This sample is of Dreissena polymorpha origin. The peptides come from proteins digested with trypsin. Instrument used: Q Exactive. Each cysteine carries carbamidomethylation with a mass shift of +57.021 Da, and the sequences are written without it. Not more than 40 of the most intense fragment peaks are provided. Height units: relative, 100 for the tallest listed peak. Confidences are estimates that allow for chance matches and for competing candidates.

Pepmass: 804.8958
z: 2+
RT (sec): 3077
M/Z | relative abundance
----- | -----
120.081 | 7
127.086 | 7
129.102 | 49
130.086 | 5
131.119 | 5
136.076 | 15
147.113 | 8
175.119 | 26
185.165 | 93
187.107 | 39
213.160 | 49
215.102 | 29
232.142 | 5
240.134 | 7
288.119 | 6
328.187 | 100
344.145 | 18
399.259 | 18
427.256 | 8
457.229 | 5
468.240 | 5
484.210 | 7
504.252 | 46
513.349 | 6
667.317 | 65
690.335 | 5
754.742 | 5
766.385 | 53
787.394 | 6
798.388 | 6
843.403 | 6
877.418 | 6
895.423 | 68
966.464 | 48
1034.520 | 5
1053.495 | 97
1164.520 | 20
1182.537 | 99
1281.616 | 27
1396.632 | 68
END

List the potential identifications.
#1 LVDVESAEVYGSQGR (0.99)

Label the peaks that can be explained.
mz,ion
328.187,b3
1182.537,y11
1053.495,y10
185.165,a2
1396.632,y13
895.423,y8
667.317,y6
766.385,y7
213.160,b2
966.464,y9
504.252,y5
187.107,internal-VD-CO
215.102,internal-VD
1281.616,y12
175.119,y1
1164.520,y11-H2O
399.259,a4
344.145,internal-DVE
136.076,Y immonium
427.256,b4
288.119,internal-ESA
877.418,y8-H2O
843.403,b8
232.142,y2

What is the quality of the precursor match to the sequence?
Calculated m/z: 804.8968; error: -1.3 ppm.

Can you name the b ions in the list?
b2, b3, b4 and b8.

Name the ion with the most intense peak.
Peak m/z 328.187 -> b3: the first 3 residues (LVD), charge 1+.

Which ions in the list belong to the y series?
y1, y2, y5, y6, y7, y8, y9, y10, y11, y12 and y13.